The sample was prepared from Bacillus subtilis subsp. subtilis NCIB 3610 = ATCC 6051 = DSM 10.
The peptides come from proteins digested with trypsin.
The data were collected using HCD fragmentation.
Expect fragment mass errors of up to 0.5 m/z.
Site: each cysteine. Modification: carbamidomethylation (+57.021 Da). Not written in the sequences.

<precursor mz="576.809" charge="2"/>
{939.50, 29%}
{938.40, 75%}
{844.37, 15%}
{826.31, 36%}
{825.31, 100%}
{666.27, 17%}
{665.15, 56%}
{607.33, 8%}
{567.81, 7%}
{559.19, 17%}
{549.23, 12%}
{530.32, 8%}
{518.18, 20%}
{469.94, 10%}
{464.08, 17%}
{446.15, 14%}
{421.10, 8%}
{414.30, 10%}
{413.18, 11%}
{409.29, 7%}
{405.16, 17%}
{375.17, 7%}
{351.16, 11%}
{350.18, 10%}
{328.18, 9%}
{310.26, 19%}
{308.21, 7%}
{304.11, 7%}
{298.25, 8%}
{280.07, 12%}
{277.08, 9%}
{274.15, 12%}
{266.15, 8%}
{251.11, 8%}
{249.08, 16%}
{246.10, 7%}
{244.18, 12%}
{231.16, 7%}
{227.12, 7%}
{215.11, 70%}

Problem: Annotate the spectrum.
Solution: 304.11 is y2 +ER, 405.16 is y3 +T, 518.18 is y4 +L, 665.15 is y5 +F, 825.31 is y6 +C, 413.18 is y6^2, 938.40 is y7 +I, 469.94 is y7^2, 215.11 is b2 +TL, 328.18 is b3 +I, 310.26 is b3-18, 607.33 is a5, 567.81 is precursor-18^2, 666.27 is y5 isotope, 826.31 is y6 isotope, 939.50 is y7 isotope

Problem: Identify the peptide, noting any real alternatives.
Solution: TLICFLTER (confidence 99%)

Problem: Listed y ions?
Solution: y2, y3, y4, y5, y6 and y7.

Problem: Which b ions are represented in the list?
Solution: b2 and b3.